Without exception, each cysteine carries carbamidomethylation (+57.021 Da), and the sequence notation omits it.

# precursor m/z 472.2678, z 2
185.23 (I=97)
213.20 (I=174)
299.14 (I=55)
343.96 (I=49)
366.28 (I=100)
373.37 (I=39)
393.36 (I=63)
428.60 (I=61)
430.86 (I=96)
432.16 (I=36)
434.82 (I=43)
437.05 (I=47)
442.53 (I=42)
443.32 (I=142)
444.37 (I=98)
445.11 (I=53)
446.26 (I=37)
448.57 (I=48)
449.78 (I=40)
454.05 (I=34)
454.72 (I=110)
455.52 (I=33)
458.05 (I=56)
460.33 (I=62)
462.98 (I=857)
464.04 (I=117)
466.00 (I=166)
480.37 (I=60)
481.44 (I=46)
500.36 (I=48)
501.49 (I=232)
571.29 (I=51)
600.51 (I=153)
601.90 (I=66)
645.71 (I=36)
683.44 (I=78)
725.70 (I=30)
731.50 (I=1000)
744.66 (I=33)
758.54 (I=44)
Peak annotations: 373.37 [y3 +PEK] | 501.49 [y5 +GA] | 600.51 [y6 +V] | 731.50 [y7 +M] | 366.28 [y7++] | 213.20 [b2 +LV] | 443.32 [b4 +MV] | 500.36 [b5 +G] | 571.29 [b6 +A] | 185.23 [a2] | 462.98 [parent-H2O++]
Leading candidate: LVMVGAPEK
Estimated confidence: 98%
Also possible: none close
Modified residues: none; Share of listed intensity explained: 62%; Backbone bonds with an ion: 5 of 8; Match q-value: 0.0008

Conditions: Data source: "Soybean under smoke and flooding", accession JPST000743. Recorded for this sample: organism: Glycine max. Peptides were produced with trypsin as the protease. Acquisition instrument: LTQ Orbitrap. Fragment masses are of low resolution, good to about 0.5 m/z.